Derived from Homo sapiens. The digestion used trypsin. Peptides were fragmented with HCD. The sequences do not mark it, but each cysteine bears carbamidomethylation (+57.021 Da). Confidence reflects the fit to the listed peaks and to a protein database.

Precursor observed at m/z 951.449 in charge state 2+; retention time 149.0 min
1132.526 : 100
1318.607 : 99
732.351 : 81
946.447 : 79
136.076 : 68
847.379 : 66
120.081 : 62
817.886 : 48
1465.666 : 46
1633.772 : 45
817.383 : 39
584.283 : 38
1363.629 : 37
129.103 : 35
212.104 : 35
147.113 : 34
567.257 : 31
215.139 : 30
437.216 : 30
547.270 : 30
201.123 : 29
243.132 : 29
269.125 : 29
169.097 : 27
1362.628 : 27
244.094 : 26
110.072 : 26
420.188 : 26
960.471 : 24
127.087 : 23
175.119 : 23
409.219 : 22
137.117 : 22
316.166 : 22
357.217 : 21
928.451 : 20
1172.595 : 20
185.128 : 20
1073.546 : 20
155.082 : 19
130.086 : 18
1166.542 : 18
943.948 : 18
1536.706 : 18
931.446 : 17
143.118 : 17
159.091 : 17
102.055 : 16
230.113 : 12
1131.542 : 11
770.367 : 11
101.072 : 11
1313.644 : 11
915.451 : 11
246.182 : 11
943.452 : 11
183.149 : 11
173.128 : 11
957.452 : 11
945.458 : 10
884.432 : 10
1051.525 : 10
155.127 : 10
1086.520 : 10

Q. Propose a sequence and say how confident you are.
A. GPNPAFWWVN(deam)GQGDEVK [99%]

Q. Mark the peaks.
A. 1132.526 [y10] | 1318.607 [y11] | 732.351 [y7] | 946.447 [y9] | 847.379 [y8] | 120.081 [imm. F] | 817.886 [y14 2+ isotope] | 1465.666 [y12] | 1633.772 [y14] | 817.383 [y14 2+] | 584.283 [b6] | 129.103 [y1-H2O] | 212.104 [int PN] | 147.113 [y1] | 567.257 [b6-NH3] | 437.216 [b5] | 547.270 [y5] | 269.125 [b3] | 169.097 [int PA] | 420.188 [b5-NH3] | 127.087 [a2] | 409.219 [a5] | 316.166 [int PAF] | 357.217 [y3-H2O] | 155.082 [b2] | 130.086 [y1-NH3] | 1536.706 [y13] | 159.091 [imm. W] | 102.055 [imm. E] | 770.367 [b7] | 101.072 [imm. Q] | 246.182 [y2]